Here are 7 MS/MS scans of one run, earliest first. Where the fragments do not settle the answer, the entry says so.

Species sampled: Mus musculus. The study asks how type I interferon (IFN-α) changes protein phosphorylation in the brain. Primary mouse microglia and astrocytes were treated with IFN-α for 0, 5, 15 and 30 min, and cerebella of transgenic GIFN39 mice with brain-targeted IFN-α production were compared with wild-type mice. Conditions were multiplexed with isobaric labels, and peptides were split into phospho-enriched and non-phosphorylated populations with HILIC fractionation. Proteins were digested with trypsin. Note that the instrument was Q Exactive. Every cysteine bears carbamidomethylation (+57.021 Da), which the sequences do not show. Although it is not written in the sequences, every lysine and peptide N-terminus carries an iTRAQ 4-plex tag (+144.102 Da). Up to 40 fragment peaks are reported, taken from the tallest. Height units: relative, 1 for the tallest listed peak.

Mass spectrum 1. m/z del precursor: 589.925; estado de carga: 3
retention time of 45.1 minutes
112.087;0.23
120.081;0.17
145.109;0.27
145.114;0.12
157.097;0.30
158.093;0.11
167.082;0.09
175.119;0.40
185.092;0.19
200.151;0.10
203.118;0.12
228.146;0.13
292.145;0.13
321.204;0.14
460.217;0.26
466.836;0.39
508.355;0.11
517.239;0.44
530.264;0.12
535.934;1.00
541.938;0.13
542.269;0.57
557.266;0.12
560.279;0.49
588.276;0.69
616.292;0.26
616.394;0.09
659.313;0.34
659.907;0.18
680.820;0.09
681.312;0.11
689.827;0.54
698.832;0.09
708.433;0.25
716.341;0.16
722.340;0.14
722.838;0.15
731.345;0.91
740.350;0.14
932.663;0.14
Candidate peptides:
* M[Oxidation]FGGS[Phospho]GTSSRPSSNR (35%)
* M[Oxidation]FGGSGTSS[Phospho]RPSSNR (20%)
* M[Oxidation]FGGSGTS[Phospho]SRPSSNR (15%)
* M[Oxidation]FGGSGT[Phospho]SSRPSSNR (10%)
Same sequence; the site is what is uncertain.
Peaks accounted for (top candidate): {"R-NH3 immonium": 112.09, "F immonium": 120.08, "whole tag": 145.11, "y1-NH3+": 158.09, "y1+": 175.12, "b1+": 292.15, "y5-H2O+": 542.27, "prec-H3PO4+++": 557.27, "y5+": 560.28, "y13-H3PO4++": 616.29, "y14-H3PO4++": 689.83}

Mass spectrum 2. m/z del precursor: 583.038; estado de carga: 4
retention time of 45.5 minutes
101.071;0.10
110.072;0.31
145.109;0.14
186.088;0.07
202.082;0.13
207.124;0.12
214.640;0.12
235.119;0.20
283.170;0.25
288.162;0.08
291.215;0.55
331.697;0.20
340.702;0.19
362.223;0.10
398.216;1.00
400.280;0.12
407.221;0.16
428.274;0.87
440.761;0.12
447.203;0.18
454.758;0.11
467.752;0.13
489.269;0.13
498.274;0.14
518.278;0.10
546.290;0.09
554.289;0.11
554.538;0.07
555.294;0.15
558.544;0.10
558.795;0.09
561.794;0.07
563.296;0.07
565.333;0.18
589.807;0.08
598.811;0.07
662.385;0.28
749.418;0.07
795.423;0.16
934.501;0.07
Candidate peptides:
* VRPNS[Phospho]DLSNSTGQSPHHK (99%)
Peaks accounted for: {"Q immonium": 101.07, "H immonium": 110.07, "whole tag": 145.11, "GQ internal": 186.09, "SN internal": 202.08, "PH-CO internal": 207.12, "y2++": 214.64, "PH internal": 235.12, "y3++": 283.17, "y1+": 291.22, "y4++": 331.70, "b5-H3PO4++": 340.70, "b6-H3PO4++": 398.22, "b2+": 400.28, "y2+": 428.27, "b6++": 447.20, "b7-H3PO4++": 454.76, "y7++": 467.75, "b8-H3PO4++": 498.27, "y8++": 518.28, "b9-H3PO4++": 555.29, "prec-H3PO4++++": 558.54, "prec-H3PO4++++ isotope": 558.80, "y9++": 561.79, "y3+": 565.33, "b10-H3PO4++": 598.81, "y4+": 662.39, "y5+": 749.42, "b6-H3PO4+": 795.42, "y7+": 934.50}

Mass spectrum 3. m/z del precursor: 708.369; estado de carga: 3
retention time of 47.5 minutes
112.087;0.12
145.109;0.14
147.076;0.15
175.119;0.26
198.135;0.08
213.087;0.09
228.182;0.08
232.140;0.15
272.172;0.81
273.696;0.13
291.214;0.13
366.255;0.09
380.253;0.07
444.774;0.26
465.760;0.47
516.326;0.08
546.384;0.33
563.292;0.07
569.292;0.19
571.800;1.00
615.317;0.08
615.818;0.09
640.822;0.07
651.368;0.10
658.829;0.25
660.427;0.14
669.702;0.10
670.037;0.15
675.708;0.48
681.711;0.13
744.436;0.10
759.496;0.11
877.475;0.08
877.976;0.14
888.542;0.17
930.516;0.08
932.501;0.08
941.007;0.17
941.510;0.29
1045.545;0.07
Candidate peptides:
* SVGKVEPSSQSPGRS[Phospho]PR (85%)
Peaks accounted for: {"R-NH3 immonium": 112.09, "whole tag": 145.11, "y1+": 175.12, "b1+": 232.14, "y2+": 272.17, "b5++": 380.25, "b6++": 444.77, "y11-H3PO4++": 569.29, "y6-H3PO4+": 651.37, "b4+": 660.43, "prec-H3PO4+++": 675.71, "b5+": 759.50, "b15-H3PO4++": 877.48, "b15-H3PO4++ isotope": 877.98, "b6+": 888.54}

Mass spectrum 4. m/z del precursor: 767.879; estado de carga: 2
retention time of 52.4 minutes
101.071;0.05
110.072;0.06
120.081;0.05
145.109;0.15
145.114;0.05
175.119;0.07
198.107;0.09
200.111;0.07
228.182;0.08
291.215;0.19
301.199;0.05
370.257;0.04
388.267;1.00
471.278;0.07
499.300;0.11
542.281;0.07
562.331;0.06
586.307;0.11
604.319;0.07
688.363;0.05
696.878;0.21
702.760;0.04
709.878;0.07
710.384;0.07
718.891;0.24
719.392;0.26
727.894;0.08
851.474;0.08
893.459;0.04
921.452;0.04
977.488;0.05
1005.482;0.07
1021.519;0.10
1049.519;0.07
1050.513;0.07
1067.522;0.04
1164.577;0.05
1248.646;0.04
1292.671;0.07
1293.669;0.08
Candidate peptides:
* RTS[Phospho]DSTFQPK (55%)
* RT[Phospho]SDSTFQPK (20%)
* RTSDS[Phospho]TFQPK (15%)
* RTSDST[Phospho]FQPK (5%)
Same sequence; the site is what is uncertain.
Peaks accounted for (top candidate): {"Q immonium": 101.07, "F immonium": 120.08, "whole tag": 145.11, "y1+": 291.22, "y2-H2O+": 370.26, "y2+": 388.27, "b3-H3PO4+": 471.28, "y3-NH3+": 499.30, "b4-H3PO4+": 586.31, "prec-H3PO4++": 718.89, "prec-H3PO4++ isotope": 719.39, "y6+": 851.47, "b7-H3PO4+": 921.45, "b8-H3PO4+": 1049.52}

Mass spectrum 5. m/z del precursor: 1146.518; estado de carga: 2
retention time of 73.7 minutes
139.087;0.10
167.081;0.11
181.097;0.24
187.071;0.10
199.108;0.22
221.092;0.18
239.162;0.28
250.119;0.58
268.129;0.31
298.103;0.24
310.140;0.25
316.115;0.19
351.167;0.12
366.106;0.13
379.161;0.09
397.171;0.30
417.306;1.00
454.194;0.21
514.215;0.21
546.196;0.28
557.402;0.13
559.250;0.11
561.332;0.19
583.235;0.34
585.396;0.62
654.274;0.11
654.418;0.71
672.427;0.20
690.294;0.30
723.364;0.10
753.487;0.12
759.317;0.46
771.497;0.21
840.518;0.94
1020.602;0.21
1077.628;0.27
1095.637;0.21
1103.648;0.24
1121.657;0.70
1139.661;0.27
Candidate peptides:
* KPASVS[Phospho]PTTPTS[Phospho]PTEGEAS (75%)
* KPASVSPTT[Phospho]PTS[Phospho]PTEGEAS (5%)
Same sequence; the site is what is uncertain.
Peaks accounted for (top candidate): {"PT-H2O internal": 181.10, "EG internal": 187.07, "PT internal": 199.11, "EGE-H2O internal": 298.10, "EGE internal": 316.12, "S[Phospho]PT internal": 366.11, "b1+": 417.31, "PTEGE internal": 514.22, "a3+": 557.40, "b3+": 585.40, "b4-H2O+": 654.42, "b4+": 672.43, "y7+": 690.29, "b5-H2O+": 753.49, "y8-H3PO4+": 759.32, "b5+": 771.50, "b6-H3PO4+": 840.52, "b9-H3PO4+": 1139.66}

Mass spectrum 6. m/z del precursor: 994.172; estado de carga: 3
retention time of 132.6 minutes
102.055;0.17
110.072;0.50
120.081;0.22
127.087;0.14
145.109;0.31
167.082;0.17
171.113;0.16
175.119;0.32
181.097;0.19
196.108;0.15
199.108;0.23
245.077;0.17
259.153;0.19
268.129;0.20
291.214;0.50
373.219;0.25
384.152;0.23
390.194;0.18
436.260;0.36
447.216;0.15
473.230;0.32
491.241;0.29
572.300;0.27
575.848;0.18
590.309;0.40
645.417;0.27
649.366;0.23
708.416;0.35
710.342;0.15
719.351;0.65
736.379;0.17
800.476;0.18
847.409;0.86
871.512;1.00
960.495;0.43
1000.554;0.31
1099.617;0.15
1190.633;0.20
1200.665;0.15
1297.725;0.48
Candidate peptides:
* NMTVEQLLTGSPTS[Phospho]PTVEPEKPTR (65%)
* NMTVEQLLTGS[Phospho]PTSPTVEPEKPTR (25%)
* NMTVEQLLT[Phospho]GSPTSPTVEPEKPTR (5%)
Same sequence; the site is what is uncertain.
Peaks accounted for (top candidate): {"E immonium": 102.06, "whole tag": 145.11, "PT-CO internal": 171.11, "y1+": 175.12, "PT-H2O internal": 181.10, "PT internal": 199.11, "b1+": 259.15, "y3+": 373.22, "b2+": 390.19, "y6++": 436.26, "b3-H2O+": 473.23, "b3+": 491.24, "b4-H2O+": 572.30, "b4+": 590.31, "y4+": 645.42, "y10++": 649.37, "b5+": 719.35, "b6+": 847.41, "y6+": 871.51, "b7+": 960.50, "y7+": 1000.55, "y8+": 1099.62, "y9+": 1200.67, "y10+": 1297.73}

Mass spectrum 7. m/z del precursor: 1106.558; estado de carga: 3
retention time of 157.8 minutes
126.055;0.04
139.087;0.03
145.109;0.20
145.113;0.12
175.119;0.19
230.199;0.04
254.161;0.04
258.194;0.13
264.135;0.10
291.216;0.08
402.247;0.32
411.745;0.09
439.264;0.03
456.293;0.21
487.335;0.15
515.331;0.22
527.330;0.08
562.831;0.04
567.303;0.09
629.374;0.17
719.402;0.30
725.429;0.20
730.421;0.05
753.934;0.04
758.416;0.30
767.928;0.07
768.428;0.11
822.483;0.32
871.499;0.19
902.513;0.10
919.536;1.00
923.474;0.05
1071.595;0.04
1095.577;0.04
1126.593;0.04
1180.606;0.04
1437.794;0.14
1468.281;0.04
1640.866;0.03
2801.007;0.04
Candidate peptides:
* LSGINEIPRPFS[Phospho]PPVTSNTS[Phospho]PPPTAPLAR (70%)
* LSGINEIPRPFS[Phospho]PPVTS[Phospho]NTSPPPTAPLAR (15%)
* LSGINEIPRPFS[Phospho]PPVT[Phospho]SNTSPPPTAPLAR (5%)
Same sequence; the site is what is uncertain.
Peaks accounted for (top candidate): {"whole tag": 145.11, "y1+": 175.12, "a1+": 230.20, "PR internal": 254.16, "b1+": 258.19, "b3+": 402.25, "y8++": 411.75, "y4-NH3+": 439.26, "y4+": 456.29, "a4+": 487.34, "b4+": 515.33, "y5+": 527.33, "b9++": 562.83, "b5+": 629.37, "b12-H3PO4++": 719.40, "y7+": 725.43, "a6+": 730.42, "b6+": 758.42, "b13-H3PO4++": 767.93, "b13-H3PO4++ isotope": 768.43, "y8+": 822.48, "b7+": 871.50, "y9-NH3+": 902.51, "y9+": 919.54, "b12-H3PO4+": 1437.79}